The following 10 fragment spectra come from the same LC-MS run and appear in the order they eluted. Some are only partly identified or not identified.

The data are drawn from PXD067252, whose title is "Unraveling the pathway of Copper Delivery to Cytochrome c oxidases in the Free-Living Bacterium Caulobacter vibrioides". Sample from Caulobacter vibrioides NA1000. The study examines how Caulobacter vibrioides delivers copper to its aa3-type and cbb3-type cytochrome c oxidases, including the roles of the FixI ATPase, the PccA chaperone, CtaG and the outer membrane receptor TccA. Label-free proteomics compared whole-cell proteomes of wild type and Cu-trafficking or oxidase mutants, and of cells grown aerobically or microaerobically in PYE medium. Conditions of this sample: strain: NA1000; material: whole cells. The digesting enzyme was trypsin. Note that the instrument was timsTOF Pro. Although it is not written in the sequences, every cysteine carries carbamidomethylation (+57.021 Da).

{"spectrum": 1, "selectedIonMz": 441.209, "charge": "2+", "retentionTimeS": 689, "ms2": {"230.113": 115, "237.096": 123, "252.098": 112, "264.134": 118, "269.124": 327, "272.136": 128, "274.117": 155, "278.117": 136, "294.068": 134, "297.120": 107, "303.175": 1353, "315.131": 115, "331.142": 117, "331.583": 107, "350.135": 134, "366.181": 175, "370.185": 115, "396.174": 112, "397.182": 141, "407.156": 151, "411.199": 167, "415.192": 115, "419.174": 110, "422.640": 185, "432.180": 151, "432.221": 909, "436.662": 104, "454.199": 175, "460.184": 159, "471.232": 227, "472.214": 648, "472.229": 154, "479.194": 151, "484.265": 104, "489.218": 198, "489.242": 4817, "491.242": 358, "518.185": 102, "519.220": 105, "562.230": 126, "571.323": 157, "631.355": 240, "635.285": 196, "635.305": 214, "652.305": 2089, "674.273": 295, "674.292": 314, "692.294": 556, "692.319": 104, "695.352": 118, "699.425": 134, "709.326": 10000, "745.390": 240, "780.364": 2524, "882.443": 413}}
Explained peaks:
- b3, 230.113
- internal-GEQ-H2O, 297.120
- y2, 303.175
- internal-GEQ, 315.131
- internal-YGE, 350.135
- internal-GYGE, 407.156
- y3-NH3, 415.192
- y3, 432.221
- y4-H2O, 471.232
- y4-NH3, 472.214
- y4, 489.242
- y5, 652.305
- y6-NH3, 692.294
- y6, 709.326
- y7, 780.364
Proposed sequence: TAGYGEQR, 0.99

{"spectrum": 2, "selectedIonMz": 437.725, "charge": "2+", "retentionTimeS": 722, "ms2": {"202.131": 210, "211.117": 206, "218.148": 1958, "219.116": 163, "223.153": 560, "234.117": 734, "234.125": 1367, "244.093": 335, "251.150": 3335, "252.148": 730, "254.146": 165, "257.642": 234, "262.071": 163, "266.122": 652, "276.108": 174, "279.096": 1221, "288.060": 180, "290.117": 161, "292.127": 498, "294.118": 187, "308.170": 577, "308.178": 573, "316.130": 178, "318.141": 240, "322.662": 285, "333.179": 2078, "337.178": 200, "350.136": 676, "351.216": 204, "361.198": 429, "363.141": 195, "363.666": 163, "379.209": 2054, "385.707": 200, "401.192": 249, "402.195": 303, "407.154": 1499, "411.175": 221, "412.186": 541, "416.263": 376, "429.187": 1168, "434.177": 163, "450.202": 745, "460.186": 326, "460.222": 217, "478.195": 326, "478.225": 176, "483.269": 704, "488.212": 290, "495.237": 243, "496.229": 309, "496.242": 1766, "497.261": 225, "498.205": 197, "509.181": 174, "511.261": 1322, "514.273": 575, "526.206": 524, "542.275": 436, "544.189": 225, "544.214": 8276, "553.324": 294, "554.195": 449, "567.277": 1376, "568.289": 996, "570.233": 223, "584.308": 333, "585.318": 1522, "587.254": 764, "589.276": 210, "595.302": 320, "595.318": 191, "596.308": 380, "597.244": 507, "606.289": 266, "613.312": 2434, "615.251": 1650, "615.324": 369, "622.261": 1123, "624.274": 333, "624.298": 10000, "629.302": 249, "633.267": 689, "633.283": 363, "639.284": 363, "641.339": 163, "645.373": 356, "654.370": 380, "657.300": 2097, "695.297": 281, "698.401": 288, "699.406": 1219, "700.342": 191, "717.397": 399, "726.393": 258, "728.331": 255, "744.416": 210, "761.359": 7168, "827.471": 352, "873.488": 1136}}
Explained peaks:
- y2, 218.148
- a2, 223.153
- b2, 251.150
- internal-YD, 279.096
- b3, 308.170
- y3, 333.179
- internal-AYD, 350.136
- a4, 351.216
- b4-H2O, 361.198
- b4, 379.209
- internal-GAYD, 407.154
- internal-HGAY, 429.187
- y4-H2O, 478.225
- y4, 496.242
- b5, 542.275
- y5, 567.277
- y6-H2O, 606.289
- y6, 624.298
- a6, 629.302
- b6-H2O, 639.284
- b6, 657.300
- a7, 700.342
- b7, 728.331
- y7, 761.359
Proposed sequence: IHGAYDAK, 0.99

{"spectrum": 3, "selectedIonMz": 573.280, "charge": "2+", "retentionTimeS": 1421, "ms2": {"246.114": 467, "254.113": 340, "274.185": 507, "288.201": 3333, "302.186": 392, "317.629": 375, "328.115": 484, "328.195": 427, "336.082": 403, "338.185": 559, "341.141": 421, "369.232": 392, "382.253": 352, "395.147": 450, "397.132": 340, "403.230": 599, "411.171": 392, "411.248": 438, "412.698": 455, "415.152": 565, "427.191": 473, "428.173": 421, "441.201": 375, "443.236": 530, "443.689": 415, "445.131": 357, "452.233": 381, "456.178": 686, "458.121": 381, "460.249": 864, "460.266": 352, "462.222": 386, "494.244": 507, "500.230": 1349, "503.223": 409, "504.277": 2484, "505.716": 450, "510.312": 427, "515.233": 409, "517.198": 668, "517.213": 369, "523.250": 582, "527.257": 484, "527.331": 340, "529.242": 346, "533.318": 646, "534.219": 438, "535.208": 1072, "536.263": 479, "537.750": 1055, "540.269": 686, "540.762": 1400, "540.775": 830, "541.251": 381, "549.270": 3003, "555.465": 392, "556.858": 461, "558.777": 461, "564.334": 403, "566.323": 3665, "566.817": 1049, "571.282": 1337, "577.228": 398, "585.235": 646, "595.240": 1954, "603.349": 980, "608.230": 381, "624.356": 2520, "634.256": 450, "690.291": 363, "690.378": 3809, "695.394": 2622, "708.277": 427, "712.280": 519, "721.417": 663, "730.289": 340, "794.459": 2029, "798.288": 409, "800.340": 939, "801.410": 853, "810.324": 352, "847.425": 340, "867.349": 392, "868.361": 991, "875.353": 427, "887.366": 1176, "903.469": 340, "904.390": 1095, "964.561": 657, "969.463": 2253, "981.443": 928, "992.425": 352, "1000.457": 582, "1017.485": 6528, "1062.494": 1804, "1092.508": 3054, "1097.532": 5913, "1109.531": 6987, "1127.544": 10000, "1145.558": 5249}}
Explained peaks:
- y2, 288.201
- y3, 403.230
- y4, 504.277
- y5, 603.349
- y6, 690.378
- y7, 801.410
- y9-NH3, 1000.457
- y9, 1017.485
Proposed sequence: GADTE(-18.01)SVTDLR, 0.35; alternatively GADT(-18.01)ESVTDLR, 0.30; alternatively GAD(-18.01)TESVTDLR, 0.20
The peaks do not settle the modification site.

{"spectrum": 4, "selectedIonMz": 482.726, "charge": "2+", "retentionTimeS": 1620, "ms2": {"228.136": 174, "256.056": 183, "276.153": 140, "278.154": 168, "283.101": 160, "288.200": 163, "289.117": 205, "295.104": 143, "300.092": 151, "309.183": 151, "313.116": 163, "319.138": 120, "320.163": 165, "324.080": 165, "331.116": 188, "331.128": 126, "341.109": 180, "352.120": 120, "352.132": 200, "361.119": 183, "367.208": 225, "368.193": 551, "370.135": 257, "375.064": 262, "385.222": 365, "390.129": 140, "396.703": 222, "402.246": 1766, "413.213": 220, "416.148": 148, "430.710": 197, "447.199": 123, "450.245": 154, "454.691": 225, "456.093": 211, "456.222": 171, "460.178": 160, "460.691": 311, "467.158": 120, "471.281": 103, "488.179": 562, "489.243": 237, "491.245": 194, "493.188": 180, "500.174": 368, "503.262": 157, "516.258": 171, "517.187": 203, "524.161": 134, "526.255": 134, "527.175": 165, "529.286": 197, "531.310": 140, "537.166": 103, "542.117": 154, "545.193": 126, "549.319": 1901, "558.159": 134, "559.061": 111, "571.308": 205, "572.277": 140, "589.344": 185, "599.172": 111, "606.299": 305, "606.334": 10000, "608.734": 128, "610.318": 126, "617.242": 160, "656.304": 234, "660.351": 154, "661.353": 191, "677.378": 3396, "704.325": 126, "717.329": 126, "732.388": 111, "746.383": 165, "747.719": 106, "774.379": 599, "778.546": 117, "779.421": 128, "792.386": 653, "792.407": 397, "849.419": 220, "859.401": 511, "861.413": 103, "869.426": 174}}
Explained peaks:
- internal-NI, 228.136
- y2, 288.200
- internal-GFN, 319.138
- b4-H2O, 341.109
- y3-NH3, 385.222
- y7++, 396.703
- y3, 402.246
- b5, 416.148
- b6-H2O, 545.193
- y4, 549.319
- y5, 606.334
- y6-NH3, 660.351
- y6, 677.378
- y7, 792.407
- y8, 849.419
Proposed sequence: DGN(+0.98)AGFNIR, 0.99

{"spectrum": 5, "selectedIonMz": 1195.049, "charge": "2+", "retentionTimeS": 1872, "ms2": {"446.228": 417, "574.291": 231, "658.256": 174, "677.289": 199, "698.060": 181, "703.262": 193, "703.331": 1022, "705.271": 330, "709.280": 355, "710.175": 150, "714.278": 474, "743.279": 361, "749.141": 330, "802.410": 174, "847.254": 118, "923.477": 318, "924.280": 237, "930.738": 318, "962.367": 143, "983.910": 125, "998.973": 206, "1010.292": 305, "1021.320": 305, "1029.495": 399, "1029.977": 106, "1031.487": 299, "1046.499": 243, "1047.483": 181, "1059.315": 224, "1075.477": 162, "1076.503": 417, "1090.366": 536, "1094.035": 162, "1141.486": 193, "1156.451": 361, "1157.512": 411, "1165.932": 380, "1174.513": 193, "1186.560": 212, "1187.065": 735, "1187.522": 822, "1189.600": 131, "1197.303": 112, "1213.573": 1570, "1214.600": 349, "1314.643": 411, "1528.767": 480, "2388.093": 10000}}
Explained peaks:
- y4, 446.228
- y5, 574.291
- b6, 703.262
- y6, 703.331
- b7-NH3, 743.279
- y7, 802.410
- y19++, 1029.495
- a10, 1047.483
- b10, 1075.477
- parent-NH3++, 1186.560
- y11, 1213.573
- y12, 1314.643
- y14, 1528.767
Proposed sequence: AMEQQN(+0.98)GTTLTPDQAVEQGVDR, 0.70; alternatively AMEQQ(+0.98)NGTTLTPDQAVEQGVDR, 0.10; alternatively AMEQ(+0.98)QNGTTLTPDQAVEQGVDR, 0.10
The peaks do not settle the modification site.

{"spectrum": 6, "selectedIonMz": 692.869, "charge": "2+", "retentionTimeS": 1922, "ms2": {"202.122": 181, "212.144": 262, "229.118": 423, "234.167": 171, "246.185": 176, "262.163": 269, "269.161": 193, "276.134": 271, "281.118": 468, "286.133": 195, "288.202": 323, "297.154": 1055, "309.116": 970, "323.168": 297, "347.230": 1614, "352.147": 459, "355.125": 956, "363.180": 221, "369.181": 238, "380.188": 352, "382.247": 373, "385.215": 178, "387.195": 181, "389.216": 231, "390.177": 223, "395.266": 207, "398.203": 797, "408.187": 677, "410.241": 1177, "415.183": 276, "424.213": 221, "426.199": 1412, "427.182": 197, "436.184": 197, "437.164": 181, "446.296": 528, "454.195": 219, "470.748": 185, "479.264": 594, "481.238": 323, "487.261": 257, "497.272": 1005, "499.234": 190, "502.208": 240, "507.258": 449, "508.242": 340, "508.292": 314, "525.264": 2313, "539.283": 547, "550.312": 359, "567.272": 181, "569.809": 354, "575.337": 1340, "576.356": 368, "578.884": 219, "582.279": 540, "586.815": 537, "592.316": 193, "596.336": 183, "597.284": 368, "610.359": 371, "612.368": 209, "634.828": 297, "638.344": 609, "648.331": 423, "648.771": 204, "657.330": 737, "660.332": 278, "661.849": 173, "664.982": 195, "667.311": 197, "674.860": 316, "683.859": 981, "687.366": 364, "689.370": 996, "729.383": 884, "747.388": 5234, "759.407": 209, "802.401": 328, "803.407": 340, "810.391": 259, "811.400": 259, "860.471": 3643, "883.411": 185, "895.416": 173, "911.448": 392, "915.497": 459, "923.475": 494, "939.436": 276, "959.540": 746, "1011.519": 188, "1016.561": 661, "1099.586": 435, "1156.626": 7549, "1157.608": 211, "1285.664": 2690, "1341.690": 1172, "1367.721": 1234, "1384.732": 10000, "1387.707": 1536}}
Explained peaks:
- b2, 229.118
- y2, 246.185
- internal-GT(-18.01)GV, 297.154
- y3, 347.230
- b4, 369.181
- a5, 398.203
- b5-H2O, 408.187
- internal-LGDE, 415.183
- b5, 426.199
- y4, 446.296
- a6, 497.272
- b6-H2O, 507.258
- b6, 525.264
- y11++, 550.312
- y12-H2O++, 569.809
- y5, 575.337
- a7, 610.359
- y13-NH3++, 634.828
- b7, 638.344
- parent-H2O++, 683.859
- y7-H2O, 729.383
- y7, 747.388
- b9, 810.391
- b9 13C, 811.400
- y8, 860.471
- a10, 911.448
- b10, 939.436
- y9, 959.540
- y10, 1016.561
- y11, 1099.586
- y12, 1156.626
- y13, 1285.664
- parent, 1384.732
Proposed sequence: VEGT(-18.01)GVLGDEVTVK, 0.90

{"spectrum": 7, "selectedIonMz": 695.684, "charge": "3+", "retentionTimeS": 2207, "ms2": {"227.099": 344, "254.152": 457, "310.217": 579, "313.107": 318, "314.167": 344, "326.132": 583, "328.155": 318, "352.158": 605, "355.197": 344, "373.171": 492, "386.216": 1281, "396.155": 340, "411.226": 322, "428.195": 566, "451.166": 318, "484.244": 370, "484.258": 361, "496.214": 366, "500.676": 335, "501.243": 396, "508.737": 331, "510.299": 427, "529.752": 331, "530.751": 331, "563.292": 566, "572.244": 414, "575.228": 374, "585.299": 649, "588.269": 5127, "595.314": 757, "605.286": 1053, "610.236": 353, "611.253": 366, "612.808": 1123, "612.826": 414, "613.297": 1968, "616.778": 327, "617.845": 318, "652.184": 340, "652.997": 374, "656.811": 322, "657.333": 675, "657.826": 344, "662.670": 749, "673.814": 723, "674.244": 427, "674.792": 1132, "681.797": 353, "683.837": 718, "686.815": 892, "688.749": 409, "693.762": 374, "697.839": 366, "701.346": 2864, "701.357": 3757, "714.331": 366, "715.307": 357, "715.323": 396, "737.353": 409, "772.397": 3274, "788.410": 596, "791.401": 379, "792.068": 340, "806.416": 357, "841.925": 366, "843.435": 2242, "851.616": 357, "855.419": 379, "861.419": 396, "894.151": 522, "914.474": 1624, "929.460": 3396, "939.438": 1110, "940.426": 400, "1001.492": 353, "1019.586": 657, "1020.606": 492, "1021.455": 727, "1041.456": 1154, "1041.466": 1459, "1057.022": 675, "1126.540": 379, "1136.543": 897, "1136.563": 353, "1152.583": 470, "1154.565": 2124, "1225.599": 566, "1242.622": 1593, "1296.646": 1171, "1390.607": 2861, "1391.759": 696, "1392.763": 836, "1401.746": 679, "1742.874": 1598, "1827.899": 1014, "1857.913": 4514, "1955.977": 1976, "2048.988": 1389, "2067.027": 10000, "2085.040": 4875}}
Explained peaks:
- b3-NH3, 326.132
- y3, 386.216
- y4, 501.243
- b9++, 529.752
- y5, 588.269
- b11-H2O++, 612.808
- b11-NH3++, 613.297
- y18+++, 652.997
- b12++, 657.333
- b13-H2O++, 683.837
- y6, 701.357
- b6-NH3, 714.331
- y7, 772.397
- y15++, 806.416
- y8, 843.435
- y9, 914.474
- y17++, 929.460
- b8-H2O, 939.438
- b8-NH3, 940.426
- b9-NH3, 1041.466
- b10-NH3, 1154.565
- b11-NH3, 1225.599
- b11, 1242.622
- b12-NH3, 1296.646
- y16, 1742.874
- b17, 1827.899
- y17, 1857.913
- parent, 2085.040
Proposed sequence: QVDMTRPETLAAAISDQT(-18.01)R, 0.80; alternatively QVDMTRPETLAAAISD(-18.01)QTR, 0.05; alternatively anything else, 0.15
The peaks do not settle the modification site.

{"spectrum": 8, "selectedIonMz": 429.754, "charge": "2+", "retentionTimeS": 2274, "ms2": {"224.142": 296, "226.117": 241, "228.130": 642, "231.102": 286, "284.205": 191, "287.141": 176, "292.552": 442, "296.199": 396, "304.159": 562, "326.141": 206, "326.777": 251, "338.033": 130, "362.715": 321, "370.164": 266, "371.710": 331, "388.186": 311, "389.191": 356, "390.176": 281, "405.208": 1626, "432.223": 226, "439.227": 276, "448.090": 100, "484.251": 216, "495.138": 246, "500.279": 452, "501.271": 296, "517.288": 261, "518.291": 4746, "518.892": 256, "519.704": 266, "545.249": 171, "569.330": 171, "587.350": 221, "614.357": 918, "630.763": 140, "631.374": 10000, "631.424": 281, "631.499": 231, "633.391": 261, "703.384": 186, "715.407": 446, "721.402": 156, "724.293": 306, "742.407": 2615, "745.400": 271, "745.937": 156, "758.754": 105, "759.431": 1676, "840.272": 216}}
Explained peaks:
- b2, 228.130
- y2, 304.159
- y6-NH3++, 371.710
- y3-NH3, 388.186
- y3, 405.208
- y4-H2O, 500.279
- y4, 518.291
- y5, 631.374
- y6-NH3, 742.407
- y6, 759.431
Proposed sequence: VQLLTER, 0.99

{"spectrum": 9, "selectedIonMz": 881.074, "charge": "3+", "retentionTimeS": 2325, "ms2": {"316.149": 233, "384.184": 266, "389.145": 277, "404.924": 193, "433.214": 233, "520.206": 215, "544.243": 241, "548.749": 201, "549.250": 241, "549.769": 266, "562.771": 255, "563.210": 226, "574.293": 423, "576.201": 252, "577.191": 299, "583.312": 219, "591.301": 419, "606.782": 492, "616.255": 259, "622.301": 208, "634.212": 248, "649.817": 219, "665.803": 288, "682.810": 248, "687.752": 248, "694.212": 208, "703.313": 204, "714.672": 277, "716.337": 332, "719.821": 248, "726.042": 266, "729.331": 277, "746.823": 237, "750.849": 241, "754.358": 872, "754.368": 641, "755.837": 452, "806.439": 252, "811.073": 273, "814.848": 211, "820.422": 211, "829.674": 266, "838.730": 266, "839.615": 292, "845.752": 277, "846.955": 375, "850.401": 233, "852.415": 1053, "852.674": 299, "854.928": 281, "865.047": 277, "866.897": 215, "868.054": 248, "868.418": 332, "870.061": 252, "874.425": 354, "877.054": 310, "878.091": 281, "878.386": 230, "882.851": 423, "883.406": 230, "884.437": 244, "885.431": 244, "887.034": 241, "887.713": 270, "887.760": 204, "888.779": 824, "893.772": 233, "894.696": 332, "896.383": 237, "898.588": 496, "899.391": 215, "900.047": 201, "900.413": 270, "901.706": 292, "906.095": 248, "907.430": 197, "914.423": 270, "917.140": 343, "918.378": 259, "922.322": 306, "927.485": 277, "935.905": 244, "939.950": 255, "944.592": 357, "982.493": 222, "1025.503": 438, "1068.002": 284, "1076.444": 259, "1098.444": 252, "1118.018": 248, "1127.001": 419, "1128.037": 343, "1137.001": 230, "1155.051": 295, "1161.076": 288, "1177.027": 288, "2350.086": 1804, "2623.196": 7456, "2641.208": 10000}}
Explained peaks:
- b3-H2O, 389.145
- b5-NH3, 576.201
- y5, 591.301
- b11++, 606.782
- y11++, 649.817
- y13++, 750.849
- y6, 754.358
- y15-H2O++, 866.897
- b17-NH3++, 935.905
- y16++, 939.950
- y20++, 1118.018
- y21, 2350.086
- parent, 2641.208
Proposed sequence: QYN(+0.98)GEGIQHLAMTTDNIYDTVEK, 0.50; alternatively anything else, 0.50

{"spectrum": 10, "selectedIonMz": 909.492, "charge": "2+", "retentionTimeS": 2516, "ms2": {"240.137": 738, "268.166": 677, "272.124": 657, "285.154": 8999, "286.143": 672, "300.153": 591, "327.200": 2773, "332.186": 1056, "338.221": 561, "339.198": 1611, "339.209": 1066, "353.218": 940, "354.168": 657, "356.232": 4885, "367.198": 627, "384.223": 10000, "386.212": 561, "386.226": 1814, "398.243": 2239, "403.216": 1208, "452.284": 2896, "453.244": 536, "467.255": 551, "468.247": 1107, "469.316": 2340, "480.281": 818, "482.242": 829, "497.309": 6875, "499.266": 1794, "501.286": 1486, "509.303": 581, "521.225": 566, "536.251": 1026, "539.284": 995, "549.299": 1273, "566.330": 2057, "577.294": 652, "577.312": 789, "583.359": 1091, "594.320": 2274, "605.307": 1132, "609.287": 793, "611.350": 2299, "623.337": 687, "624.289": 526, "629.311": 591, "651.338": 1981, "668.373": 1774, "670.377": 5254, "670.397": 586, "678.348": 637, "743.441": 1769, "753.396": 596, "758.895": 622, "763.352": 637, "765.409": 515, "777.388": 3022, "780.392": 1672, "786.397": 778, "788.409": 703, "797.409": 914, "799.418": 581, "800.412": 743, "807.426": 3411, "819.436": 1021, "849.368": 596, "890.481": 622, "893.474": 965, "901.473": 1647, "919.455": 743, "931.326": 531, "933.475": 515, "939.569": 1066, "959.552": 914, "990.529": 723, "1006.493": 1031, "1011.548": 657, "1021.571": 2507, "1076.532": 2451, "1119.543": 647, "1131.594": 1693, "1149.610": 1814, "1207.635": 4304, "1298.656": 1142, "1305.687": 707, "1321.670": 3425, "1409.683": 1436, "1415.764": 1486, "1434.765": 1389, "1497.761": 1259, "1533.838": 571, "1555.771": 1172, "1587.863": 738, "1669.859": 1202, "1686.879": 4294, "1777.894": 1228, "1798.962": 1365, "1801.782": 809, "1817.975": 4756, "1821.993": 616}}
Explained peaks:
- internal-PAV, 268.166
- internal-AEA, 272.124
- b3, 285.154
- internal-GEL, 300.153
- internal-LNV, 327.200
- y3, 332.186
- a4, 356.232
- b4-NH3, 367.198
- b4, 384.223
- y4, 403.216
- internal-PAVAE, 468.247
- a5, 469.316
- b5-NH3, 480.281
- b5, 497.309
- internal-PAVAEA, 539.284
- a6, 583.359
- b6-NH3, 594.320
- b6, 611.350
- b12++, 623.337
- b7-NH3, 651.338
- b7, 668.373
- y7, 670.377
- y15-NH3++, 758.895
- b8-NH3, 780.392
- b8, 797.409
- b16-H2O++, 799.418
- y8, 807.426
- y9-H2O, 890.481
- b9-NH3, 893.474
- b10, 1011.548
- y10, 1021.571
- b11-NH3, 1131.594
- y12, 1207.635
- y13, 1321.670
- b14, 1415.764
- y14, 1434.765
- y15, 1533.838
- b17-NH3, 1669.859
- b17, 1686.879
- parent, 1817.975
Proposed sequence: GLNVLNGELTHPAVAEAL, 0.99